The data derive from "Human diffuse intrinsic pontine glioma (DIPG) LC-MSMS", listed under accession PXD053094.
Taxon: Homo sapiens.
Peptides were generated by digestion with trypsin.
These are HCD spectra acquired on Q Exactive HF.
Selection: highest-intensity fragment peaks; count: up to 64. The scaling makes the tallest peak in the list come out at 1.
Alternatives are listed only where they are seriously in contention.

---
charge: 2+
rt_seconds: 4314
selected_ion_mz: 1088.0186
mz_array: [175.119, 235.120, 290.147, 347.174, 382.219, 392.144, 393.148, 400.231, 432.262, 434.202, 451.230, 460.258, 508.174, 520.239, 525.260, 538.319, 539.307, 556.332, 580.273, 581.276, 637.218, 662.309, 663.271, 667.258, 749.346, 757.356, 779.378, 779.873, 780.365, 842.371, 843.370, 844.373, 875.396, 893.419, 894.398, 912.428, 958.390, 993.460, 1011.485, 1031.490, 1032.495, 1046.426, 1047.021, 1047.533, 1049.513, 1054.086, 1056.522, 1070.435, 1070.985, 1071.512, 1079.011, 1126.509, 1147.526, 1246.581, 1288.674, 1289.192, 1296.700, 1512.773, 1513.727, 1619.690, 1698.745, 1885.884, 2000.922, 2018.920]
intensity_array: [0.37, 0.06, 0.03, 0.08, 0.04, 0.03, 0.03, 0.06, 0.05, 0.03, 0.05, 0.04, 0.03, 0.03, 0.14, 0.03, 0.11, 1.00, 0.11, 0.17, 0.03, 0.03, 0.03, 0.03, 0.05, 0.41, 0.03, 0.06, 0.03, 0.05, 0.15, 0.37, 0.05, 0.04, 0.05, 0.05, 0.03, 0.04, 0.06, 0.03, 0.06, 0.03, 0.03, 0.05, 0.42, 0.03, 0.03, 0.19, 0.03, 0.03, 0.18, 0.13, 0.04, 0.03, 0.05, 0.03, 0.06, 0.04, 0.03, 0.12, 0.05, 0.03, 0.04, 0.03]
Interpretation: AAFGISDSYVDGSSFDPQRR
Probability correct: 90%
Modifications: none; Error: +9.1 ppm; Backbone bonds with an ion: 9 of 19; Stretches of unproven order: A1-F3, S6-D7, Y9-V10, G12-D16, P17-R19
Annotated peaks:
175.119	y1
290.147	b3
347.174	b4
382.219	internal-PQR
432.262	a5
460.258	b5
538.319	y4-H2O
539.307	y4-NH3
556.332	y4
662.309	b7
749.346	b8
757.356	y13++
894.398	b9-H2O
993.460	b10-H2O
1011.485	b10
1031.490	y9-H2O
1032.495	y9-NH3
1049.513	y9
1079.011	p-H2O++
1126.509	b11
1147.526	y10-NH3
1246.581	y11-NH3
1513.727	y13
1619.690	b16
1698.745	b17-H2O
1885.884	y17
2000.922	b19